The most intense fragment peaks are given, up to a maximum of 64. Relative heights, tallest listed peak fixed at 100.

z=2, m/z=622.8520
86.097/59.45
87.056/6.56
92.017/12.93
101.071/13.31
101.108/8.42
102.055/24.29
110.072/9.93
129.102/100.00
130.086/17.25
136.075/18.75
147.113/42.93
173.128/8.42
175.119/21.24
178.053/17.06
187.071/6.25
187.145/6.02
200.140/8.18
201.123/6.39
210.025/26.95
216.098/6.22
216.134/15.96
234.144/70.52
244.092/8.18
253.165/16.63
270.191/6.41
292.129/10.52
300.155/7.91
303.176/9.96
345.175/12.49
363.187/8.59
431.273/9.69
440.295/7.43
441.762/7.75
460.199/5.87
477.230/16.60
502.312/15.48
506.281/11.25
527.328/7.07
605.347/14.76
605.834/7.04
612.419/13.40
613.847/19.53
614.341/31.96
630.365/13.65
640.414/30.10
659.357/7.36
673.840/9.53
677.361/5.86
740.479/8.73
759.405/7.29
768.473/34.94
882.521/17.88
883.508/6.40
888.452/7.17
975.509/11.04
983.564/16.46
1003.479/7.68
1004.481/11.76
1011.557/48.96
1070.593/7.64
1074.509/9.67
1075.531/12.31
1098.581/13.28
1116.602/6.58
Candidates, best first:
- LRGLSIQNESK - confident
Formula: C52H93N17O18
Calculated mass: 1243.6884 Da
Cleavages seen: 8 of 10
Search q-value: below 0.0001
Order not shown by the fragments: L1-R2, G3-L4
Annotated peaks:
ion	m/z
y1-H2O	129.10
y2	234.14
imm. L/I	86.10
b9	1011.56
y1	147.11
b7	768.47
p-NH3 2+	614.34
b6	640.41
imm. E	102.06
p-H2O 2+	613.85
b8	882.52
y1-NH3	130.09
b2-NH3	253.17
y4	477.23
a9	983.56
y2-H2O	216.13
a6	612.42
imm. Q	101.07
b10	1098.58
y3-H2O	345.18
b9 2+	506.28
y9	975.51
a7	740.48
y3	363.19
imm. K	101.11
int LS-CO	173.13
int NE	244.09
b8 2+	441.76
a10	1070.59
b4	440.30
b5	527.33
imm. N	87.06
b2	270.19
int LS	201.12
int NE-CO	216.10
y4-NH3	460.20

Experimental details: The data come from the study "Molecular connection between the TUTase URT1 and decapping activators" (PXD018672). Sample from Arabidopsis thaliana. Digestion was done with trypsin.